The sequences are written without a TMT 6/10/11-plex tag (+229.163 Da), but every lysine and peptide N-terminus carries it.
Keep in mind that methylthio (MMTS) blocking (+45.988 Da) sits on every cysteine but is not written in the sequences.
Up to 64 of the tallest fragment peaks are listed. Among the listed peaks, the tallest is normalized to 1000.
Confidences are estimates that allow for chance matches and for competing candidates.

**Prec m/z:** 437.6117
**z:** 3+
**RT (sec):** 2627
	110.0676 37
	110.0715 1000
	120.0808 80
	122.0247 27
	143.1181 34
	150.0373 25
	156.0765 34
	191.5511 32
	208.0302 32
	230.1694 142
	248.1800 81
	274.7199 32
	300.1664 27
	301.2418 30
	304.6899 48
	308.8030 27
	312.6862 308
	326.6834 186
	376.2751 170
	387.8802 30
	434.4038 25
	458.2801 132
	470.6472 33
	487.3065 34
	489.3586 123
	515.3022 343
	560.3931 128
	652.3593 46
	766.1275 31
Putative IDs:
#1 VEGHVALK 0.99
Precursor error: +0.7 ppm; Explained intensity: 71%; Protein match: Multidrug resistance-associated protein 1 (ABCC1, A0A5F9CCS0); Location: 661-668; Neutral mass: 1309.813 Da; Residues whose order the peaks leave open: V1-E2
Fragment ions:
mz,ion
376.2751,y1
489.3586,y2
560.3931,y3
458.2801,b2
515.3022,b3
652.3593,b4
326.6834,b4++
301.2418,a1
487.3065,a3
110.0715,immonium H
230.1694,whole tag

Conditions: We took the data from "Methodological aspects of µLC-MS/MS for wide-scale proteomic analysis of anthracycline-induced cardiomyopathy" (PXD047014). Organism(s): Oryctolagus cuniculus. Recorded for this sample: strain: New Zealand White; material: left ventricular myocardium; tmt channels: daunorubicin-treated and saline control, 3 animals each. Proteins were cut into peptides with trypsin. For these measurements the instrument was Q Exactive and fragmentation was done by HCD.